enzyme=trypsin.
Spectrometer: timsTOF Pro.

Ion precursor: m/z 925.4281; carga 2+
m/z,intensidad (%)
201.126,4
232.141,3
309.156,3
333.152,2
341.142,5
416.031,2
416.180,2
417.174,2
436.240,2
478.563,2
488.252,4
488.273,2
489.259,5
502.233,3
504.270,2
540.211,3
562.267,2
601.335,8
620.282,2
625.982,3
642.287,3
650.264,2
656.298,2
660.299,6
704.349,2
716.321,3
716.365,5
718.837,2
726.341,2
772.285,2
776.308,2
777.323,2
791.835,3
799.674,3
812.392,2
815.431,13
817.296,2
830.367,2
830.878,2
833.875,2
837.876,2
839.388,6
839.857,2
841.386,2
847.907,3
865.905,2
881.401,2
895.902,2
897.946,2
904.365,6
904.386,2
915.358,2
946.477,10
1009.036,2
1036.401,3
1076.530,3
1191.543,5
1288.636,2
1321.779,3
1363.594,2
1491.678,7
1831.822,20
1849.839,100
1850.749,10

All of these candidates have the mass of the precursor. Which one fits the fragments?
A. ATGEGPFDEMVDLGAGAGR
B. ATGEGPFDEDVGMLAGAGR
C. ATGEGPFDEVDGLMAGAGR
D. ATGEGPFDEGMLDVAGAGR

Answer: A
Matching b and y ions: 11 for A, 7 for B, 8 for C and 7 for D.

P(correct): 99%
Fragment annotation: 232.141 is y2 | 341.142 is b4-H2O | 416.180 is b5 | 417.174 is int. GPFD | 488.252 is y6 | 601.335 is y7 | 642.287 is b7-H2O | 660.299 is b7 | 716.365 is y8 | 815.431 is y9 | 830.367 is y17-H2O++ | 830.878 is y17-NH3++ | 839.388 is y17++ | 881.401 is y18-NH3++ | 904.365 is b9 | 946.477 is y10 | 1491.678 is y15 | 1849.839 is parent